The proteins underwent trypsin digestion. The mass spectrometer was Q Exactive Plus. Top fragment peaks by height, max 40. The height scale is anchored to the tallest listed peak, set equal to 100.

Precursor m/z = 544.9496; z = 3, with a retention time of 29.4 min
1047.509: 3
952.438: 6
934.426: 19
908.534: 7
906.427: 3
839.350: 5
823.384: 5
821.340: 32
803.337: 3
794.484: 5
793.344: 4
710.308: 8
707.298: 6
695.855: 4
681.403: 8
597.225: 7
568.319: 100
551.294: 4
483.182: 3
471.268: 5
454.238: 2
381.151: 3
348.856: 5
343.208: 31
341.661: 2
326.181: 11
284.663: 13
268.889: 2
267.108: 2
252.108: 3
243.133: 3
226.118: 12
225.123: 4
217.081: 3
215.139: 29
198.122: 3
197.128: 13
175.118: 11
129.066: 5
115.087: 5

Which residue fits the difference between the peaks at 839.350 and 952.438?
The difference is 113.088, which corresponds to leucine or isoleucine (L/I), residue mass 113.084.

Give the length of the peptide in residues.
14 amino acid residues.

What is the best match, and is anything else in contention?
EISEEHNLLPQPAR [99%]

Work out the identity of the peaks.
175.118 (y1), 198.122 (internal PQ-CO), 215.139 (a2), 217.081 (internal SE), 225.123 (b2-H2O), 226.118 (internal PQ), 243.133 (b2), 252.108 (internal HN), 267.108 (internal EH), 284.663 (y5^2), 326.181 (y3-NH3), 343.208 (y3), 381.151 (internal EHN), 454.238 (y4-NH3), 471.268 (y4), 483.182 (internal SEEH), 551.294 (y5-NH3), 568.319 (y5), 681.403 (y6), 695.855 (y12^2), 707.298 (b6-H2O), 794.484 (y7), 821.340 (b7-H2O), 839.350 (b7), 908.534 (y8), 934.426 (b8-H2O), 952.438 (b8), 1047.509 (b9-H2O)